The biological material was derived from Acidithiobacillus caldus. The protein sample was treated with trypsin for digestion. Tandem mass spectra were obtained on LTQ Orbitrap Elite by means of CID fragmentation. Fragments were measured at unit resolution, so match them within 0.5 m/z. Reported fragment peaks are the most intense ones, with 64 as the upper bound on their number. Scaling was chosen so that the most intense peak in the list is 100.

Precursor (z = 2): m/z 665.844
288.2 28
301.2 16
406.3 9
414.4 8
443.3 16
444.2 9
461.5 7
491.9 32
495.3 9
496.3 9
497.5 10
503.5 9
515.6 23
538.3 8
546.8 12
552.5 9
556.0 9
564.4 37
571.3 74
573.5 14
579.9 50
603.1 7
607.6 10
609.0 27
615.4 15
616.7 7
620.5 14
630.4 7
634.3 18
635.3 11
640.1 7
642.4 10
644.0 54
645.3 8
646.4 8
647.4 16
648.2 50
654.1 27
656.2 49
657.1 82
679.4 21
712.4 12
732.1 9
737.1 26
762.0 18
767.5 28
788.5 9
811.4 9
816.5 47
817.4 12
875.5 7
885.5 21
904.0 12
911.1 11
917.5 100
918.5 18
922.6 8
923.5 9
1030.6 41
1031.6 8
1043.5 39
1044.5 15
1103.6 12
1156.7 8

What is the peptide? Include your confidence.
1. TAQITHDFEIR | 99%

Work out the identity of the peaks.
288.2 y2 | 564.4 y4 | 679.4 y5 | 816.5 y6 | 917.5 y7 | 1030.6 y8 | 579.9 y9²⁺ | 615.4 y10²⁺ | 301.2 b3 | 414.4 b4 | 767.5 b7 | 1043.5 b9 | 1156.7 b10 | 657.1 parent-H2O²⁺ | 817.4 y6+i | 918.5 y7+i | 1031.6 y8+i | 1044.5 b9+i

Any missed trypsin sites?
Zero missed sites.

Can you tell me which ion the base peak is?
Identity of m/z 917.5: y7 - the last 7 residues (THDFEIR), charge 1+.

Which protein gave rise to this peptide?
Peroxiredoxin (BAE27_14715, A0A1E7YJ65), residues 128 to 138.

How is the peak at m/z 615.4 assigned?
The ion observed at m/z 615.4 is y10²⁺. It represents the last 10 residues (AQITHDFEIR), charge 2+.